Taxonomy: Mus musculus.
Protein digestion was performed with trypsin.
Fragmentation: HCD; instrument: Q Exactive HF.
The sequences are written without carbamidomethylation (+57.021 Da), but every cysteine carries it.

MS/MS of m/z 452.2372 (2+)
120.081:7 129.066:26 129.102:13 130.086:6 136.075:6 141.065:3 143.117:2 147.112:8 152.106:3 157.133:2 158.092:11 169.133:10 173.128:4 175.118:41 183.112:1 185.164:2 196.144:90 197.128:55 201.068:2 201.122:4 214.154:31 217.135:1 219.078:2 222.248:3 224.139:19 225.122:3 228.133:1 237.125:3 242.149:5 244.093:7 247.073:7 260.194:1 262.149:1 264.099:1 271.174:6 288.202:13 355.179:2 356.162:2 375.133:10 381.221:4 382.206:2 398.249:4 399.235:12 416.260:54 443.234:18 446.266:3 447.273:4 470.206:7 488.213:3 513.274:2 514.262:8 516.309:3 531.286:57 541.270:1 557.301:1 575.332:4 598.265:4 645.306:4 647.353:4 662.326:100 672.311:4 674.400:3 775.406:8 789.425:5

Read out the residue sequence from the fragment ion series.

Converting the precursor at m/z 452.2372 (2+) to neutral mass gives 902.460 Da.

Start at 19.018 (water plus a proton) and follow the y series from the C-terminus:
y1 175.118: +156.100 = R
y2 288.202: +113.084 = L/I
y3 416.260: +128.058 = Q
y4 531.286: +115.026 = D
y5 662.326: +131.040 = M
y6 775.406: +113.080 = L/I
From the last y ion to the whole peptide (MH+): 128.06 = Q

b-ion series, N-terminus onward, starting at 1.007 (a proton):
b2 242.149: +241.142 = tentatively L/I + Q, order unknown
b4 488.213: +246.064 = tentatively D + M, order unknown
Subtract the last b ion from the whole peptide (MH+, less water): 397.24 = a gap (residues unknown)

For the matched peptide, QIMDQLR, the calculated mass is 902.464 Da. The steps do not tell L from I, so the letters chosen there are not shown by the ladders.

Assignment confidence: secure
Matched peaks: 662.326 -> y5, 531.286 -> y4, 416.260 -> y3, 175.118 -> y1, 214.154 -> a2, 224.139 -> b2-H2O, 443.234 -> p-H2O 2+, 288.202 -> y2, 399.235 -> y3-NH3, 158.092 -> y1-NH3, 375.133 -> int. MDQ, 775.406 -> y6, 514.262 -> y4-NH3, 470.206 -> b4-H2O, 244.093 -> int. DQ, 247.073 -> int. MD, 271.174 -> y2-NH3, 242.149 -> b2, 398.249 -> y3-H2O, 645.306 -> y5-NH3, 598.265 -> b5-H2O, 225.122 -> b2-NH3, 488.213 -> b4, 355.179 -> b3-H2O, 219.078 -> int. MD-CO, 356.162 -> b3-NH3, 513.274 -> y4-H2O